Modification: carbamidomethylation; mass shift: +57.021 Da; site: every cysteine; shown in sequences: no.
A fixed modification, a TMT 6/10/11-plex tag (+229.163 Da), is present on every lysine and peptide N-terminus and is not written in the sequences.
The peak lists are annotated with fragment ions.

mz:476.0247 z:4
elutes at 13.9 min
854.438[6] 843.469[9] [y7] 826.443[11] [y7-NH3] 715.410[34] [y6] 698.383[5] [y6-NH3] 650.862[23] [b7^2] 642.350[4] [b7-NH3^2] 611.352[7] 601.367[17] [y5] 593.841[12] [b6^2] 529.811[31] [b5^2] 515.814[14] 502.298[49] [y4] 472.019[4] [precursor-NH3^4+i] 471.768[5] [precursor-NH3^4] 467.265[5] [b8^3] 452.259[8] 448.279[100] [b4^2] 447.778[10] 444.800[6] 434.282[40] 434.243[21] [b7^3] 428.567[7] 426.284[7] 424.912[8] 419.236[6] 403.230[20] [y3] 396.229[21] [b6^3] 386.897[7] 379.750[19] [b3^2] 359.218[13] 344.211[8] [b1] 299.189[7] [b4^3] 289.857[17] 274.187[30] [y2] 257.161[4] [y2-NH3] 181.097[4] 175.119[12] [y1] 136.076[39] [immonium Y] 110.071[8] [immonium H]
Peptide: NKGHYQNVVEVR
Confidence: 0.99
Also possible: none found
Explained intensity: 76% | Cleavages seen: 10 of 11 | Termini: one end was not made by the enzyme | Order not fixed by the main ion series: K2-G3

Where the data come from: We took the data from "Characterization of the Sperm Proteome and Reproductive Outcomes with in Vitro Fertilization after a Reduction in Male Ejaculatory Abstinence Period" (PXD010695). Sample organism: Homo sapiens. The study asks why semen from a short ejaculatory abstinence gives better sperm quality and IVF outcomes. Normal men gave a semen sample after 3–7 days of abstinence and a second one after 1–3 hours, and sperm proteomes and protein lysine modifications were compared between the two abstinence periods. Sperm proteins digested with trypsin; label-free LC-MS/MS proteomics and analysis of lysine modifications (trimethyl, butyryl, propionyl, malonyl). The sample: material: sperm from semen; clinical group: normal. Protease used: trypsin. Acquisition details: instrument Orbitrap Fusion, fragmentation HCD.